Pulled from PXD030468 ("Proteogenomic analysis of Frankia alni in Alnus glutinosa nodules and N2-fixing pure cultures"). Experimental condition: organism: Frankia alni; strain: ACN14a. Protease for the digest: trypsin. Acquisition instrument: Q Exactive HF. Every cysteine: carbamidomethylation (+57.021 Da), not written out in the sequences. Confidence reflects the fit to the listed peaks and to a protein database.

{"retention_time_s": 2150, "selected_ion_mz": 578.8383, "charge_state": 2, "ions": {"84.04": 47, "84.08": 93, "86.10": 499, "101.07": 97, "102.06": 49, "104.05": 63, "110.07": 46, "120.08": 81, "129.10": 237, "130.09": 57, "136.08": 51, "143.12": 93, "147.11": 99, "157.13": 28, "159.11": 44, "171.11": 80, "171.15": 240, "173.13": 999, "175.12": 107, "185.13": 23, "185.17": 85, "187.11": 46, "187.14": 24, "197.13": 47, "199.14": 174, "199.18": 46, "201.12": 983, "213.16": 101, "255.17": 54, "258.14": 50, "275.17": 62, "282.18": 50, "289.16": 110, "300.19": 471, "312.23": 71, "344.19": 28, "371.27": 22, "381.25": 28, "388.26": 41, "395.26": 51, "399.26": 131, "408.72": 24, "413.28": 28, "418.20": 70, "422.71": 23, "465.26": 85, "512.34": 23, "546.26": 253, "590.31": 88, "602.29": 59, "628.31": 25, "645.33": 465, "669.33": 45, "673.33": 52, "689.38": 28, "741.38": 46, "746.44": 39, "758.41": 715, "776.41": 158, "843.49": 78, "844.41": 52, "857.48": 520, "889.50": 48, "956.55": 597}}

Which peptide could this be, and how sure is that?
TVVVLVQENR (99%)

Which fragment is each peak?
84.04 -> immonium E-18 | 86.10 -> immonium L/I | 101.07 -> immonium Q | 102.06 -> immonium E | 171.15 -> VV-28 internal | 173.13 -> a2 | 175.12 -> y1 | 185.17 -> VL-28 internal | 199.14 -> VV internal | 201.12 -> b2 | 213.16 -> VL internal | 282.18 -> b3-18 | 289.16 -> y2 | 300.19 -> b3 | 312.23 -> VVL internal | 371.27 -> a4 | 381.25 -> b4-18 | 399.26 -> b4 | 418.20 -> y3 | 512.34 -> b5 | 546.26 -> y4 | 628.31 -> y5-17 | 645.33 -> y5 | 741.38 -> y6-17 | 758.41 -> y6 | 857.48 -> y7 | 956.55 -> y8

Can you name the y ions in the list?
y1, y2, y3, y4, y5, y6, y7 and y8.

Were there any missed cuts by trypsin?
No missed cleavages.